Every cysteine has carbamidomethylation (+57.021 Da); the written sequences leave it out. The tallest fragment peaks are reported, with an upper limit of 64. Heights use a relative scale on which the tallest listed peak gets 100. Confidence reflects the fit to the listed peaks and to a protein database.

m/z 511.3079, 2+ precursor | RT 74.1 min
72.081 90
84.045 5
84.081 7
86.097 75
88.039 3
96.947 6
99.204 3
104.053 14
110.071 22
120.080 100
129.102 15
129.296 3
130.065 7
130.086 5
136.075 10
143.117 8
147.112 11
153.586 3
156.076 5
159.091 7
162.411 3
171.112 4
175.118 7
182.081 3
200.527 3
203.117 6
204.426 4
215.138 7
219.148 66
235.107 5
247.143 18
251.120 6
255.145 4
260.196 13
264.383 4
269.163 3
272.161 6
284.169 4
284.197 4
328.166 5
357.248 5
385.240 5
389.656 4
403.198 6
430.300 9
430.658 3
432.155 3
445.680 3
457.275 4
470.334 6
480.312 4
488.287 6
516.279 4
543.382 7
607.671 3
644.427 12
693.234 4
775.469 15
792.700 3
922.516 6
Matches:
* VFMTLGILK [almost certain, 99%]
Modifications: none; Elemental formula: C49H84N10O11S; Calculated mass: 1020.6042 Da; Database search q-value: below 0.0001; From protein: Uncharacterized protein (NITMOv2_3516, A0A0K2GG38); Protein positions: 20-28; Taxon: Nitrospira moscoviensis; Order taken from the database: V1-F2, G6-I7
Peak assignments:
m/z 147.112: y(1)
m/z 260.196: y(2)
m/z 430.300: y(4)
m/z 543.382: y(5)
m/z 644.427: y(6)
m/z 775.469: y(7)
m/z 247.143: b(2)
m/z 129.102: y(1)-H2O
m/z 130.086: y(1)-NH3
m/z 219.148: a(2)
m/z 143.117: internal LG-CO
m/z 171.112: internal LG
m/z 215.138: internal TL
m/z 272.161: internal TLG
m/z 284.197: internal LGI
m/z 385.240: internal TLGI
m/z 403.198: internal MTLG
m/z 72.081: imm(V)
m/z 84.081: imm(K-NH3)
m/z 86.097: imm(L/I)
m/z 104.053: imm(M)
m/z 120.080: imm(F)

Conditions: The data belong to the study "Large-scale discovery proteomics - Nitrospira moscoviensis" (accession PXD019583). Organism: Nitrospira moscoviensis. Experimental condition: run type: fraction series; strain: M-1; genome: NZ_CP011801.1; material: cells; medium: NOB mineral salts medium with nitrite; setting: membrane bioreactor, steady state; extract: soluble protein fraction, high pH reversed-phase fractionated; fraction: high pH fraction 8. Protease: trypsin. These spectra were measured on Q Exactive.